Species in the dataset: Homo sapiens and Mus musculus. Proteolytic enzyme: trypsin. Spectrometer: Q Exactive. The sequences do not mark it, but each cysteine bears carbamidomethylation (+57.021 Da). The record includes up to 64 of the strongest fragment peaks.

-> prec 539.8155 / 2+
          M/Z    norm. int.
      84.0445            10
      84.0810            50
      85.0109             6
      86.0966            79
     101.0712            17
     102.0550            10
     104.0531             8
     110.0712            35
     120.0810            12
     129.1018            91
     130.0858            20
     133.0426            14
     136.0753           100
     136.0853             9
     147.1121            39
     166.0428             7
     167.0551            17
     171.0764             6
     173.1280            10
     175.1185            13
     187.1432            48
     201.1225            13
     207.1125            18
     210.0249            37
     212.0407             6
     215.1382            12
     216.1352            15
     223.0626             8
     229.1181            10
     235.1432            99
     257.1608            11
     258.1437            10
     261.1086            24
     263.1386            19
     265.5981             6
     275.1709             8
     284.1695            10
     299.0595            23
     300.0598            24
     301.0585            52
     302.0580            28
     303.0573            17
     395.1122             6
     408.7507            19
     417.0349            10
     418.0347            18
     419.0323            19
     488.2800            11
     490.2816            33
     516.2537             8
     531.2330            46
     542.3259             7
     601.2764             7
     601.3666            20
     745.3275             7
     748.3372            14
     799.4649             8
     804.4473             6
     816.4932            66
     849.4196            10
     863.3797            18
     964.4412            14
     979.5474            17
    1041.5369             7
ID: VYSKLNVQK (high)
Formula: C49H83N13O14
Theoretical neutral mass: 1077.6182 Da
Error: -1.7 ppm
Share of listed intensity explained: 51%
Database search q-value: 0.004
Residues whose order the peaks leave open: S3-K4, N6-V7
Ions assigned:
147.11,y1+
275.17,y2+
488.28,y4+
601.37,y5+
816.49,y7+
408.75,y7++
979.55,y8+
490.28,y8++
263.14,b2+
129.10,y1-H2O+
130.09,y1-NH3+
257.16,y2-H2O+
258.14,y2-NH3+
799.46,y7-NH3+
235.14,a2+
84.04,Imm-Q-NH3
84.08,Imm-K-NH3
86.10,Imm-L/I
101.07,Imm-Q
136.08,Imm-Y